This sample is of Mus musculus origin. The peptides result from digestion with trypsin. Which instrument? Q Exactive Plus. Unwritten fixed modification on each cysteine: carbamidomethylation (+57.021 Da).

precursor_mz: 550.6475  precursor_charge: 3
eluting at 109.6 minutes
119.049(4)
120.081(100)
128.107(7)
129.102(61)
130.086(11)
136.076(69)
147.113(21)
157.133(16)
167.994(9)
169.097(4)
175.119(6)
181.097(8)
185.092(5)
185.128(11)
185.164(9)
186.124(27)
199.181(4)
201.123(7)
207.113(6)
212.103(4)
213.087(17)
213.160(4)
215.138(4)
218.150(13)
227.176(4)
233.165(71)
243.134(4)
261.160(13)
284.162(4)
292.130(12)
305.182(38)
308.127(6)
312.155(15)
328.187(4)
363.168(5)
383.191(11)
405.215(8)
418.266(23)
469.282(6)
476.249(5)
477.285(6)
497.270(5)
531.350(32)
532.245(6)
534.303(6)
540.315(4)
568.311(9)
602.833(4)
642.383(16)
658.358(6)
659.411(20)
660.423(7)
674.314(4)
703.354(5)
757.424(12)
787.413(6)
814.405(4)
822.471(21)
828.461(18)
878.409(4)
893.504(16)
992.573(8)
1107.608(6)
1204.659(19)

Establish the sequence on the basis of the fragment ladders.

The neutral mass of the precursor (m/z 550.6475, 3+) is 1648.921 Da.

Start at 19.018 (water plus a proton) and follow the y series from the C-terminus:
y1 147.113: +128.095 = K
y2 218.150: +71.037 = A
y3 305.182: +87.032 = S
y4 418.266: +113.084 = L/I
y5 531.350: +113.084 = L/I
y6 659.411: +128.061 = Q
y7 822.471: +163.060 = Y
y8 893.504: +71.033 = A
y9 992.573: +99.069 = V
y10 1107.608: +115.035 = D
y11 1204.659: +97.051 = P
MH+ - last y ion: 445.27 = a gap (residues unknown)

b ladder, starting at 1.007 for a proton, read from the N-terminus:
b2 261.160: +260.153 = maybe F + L/I; order not shown
b? 658.358: +397.198 = a gap (residues unknown)
b? 757.424: +99.066 = V
b? 828.461: +71.037 = A

b 261.160 plus y 1204.659 differs from the neutral mass plus two protons by 185.12 = maybe G + K; order not shown

Reading, N- to C-terminus: [gap 260.153][gap 185.12]PDVAYQLLSAK (unresolved stretches are given as masses). Mass does not tell L from I, so L stands for either.

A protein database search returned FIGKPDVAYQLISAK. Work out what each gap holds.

260.153 Da is FI, whose residues add up to 260.152.
185.12 Da is GK, whose residues add up to 185.116.
Total: 1648.919 Da calculated, 1648.921 Da from the precursor.

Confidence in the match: 0.99
Explained peaks:
mz,ion
147.11,y1
218.15,y2
305.18,y3
418.27,y4
531.35,y5
659.41,y6
822.47,y7
893.50,y8
992.57,y9
1107.61,y10
1204.66,y11
602.83,y11^2+
261.16,b2
658.36,b6
757.42,b7
828.46,b8
129.10,y1-18
130.09,y1-17
201.12,y2-17
642.38,y6-17
233.17,a2
185.09,internal PD-28
186.12,internal GK
199.18,internal LI-28
213.09,internal PD
227.18,internal LI
292.13,internal YQ
312.16,internal PDV
363.17,internal AYQ
383.19,internal PDVA
405.22,internal YQL
476.25,internal AYQL
674.31,internal PDVAYQ
120.08,imm F
136.08,imm Y